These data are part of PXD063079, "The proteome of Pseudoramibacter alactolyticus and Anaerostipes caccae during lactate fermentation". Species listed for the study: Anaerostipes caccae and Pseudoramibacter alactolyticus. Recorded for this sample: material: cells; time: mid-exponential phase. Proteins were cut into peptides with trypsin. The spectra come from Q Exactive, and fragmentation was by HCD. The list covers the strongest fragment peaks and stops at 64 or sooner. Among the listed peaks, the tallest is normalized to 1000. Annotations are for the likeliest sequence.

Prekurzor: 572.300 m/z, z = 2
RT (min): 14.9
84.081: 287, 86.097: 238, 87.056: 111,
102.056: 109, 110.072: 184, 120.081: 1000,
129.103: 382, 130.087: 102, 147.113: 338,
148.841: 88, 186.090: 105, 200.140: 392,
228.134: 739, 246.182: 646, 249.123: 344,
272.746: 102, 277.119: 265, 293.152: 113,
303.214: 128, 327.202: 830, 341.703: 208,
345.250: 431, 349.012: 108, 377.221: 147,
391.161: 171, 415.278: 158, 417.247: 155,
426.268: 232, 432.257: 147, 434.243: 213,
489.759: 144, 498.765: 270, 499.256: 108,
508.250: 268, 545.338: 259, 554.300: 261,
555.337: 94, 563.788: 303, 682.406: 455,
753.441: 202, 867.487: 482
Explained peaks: 147.113 = y1, 303.214 = y2, 432.257 = y3, 545.338 = y4, 682.406 = y5, 341.703 = y5 2+, 753.441 = y6, 377.221 = y6 2+, 867.487 = y7, 434.243 = y7 2+, 498.765 = y8 2+, 277.119 = b2, 391.161 = b3, 499.256 = b8 2+, 129.103 = y1-H2O, 130.087 = y1-NH3, 489.759 = y8-H2O 2+, 249.123 = a2, 563.788 = prec-NH3 2+, 84.081 = imm K-NH3, 86.097 = imm L/I, 87.056 = imm N, 102.056 = imm E, 110.072 = imm H, 120.081 = imm F
Top candidate: FENAHIERK - very strong, 99%
Molecular formula: C50H78N16O15
Intensity explained: 58%
Bonds covered: 8 of 8
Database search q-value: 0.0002
Residues whose order the peaks leave open: none